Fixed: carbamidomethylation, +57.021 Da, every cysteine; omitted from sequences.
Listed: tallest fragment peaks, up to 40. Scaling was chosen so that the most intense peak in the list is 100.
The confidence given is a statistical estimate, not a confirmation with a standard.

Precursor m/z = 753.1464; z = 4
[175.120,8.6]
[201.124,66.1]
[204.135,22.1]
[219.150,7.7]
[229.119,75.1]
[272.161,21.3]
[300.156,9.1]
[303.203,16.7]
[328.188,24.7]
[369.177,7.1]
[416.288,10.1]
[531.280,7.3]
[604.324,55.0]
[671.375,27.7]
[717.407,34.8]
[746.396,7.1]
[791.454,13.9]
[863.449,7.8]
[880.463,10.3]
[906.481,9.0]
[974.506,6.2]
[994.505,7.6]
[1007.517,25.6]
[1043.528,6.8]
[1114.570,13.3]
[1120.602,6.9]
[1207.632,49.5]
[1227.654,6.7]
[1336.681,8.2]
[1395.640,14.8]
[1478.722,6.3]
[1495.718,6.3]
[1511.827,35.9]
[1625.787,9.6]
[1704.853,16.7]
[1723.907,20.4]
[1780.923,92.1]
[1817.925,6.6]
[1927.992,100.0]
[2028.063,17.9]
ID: QQLVSAHLDSLLGPDAHINLTDPDGALAK [60%]
Precursor neutral mass: 3008.556 Da
Assignments:
201.124	y2-NH3
671.375	y7
746.396	b7-H2O
974.506	b9-H2O
1114.570	y11
1227.654	y12
1704.853	y17
1817.925	y18

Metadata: Sample species: Danio rerio. Experimental condition: material: regenerating mandible tissue. Enzymatic digestion was performed using trypsin. The peptides were measured on Q Exactive HF. Multiply charged fragments may be listed at their singly charged m/z, since the data were charge-deconvoluted.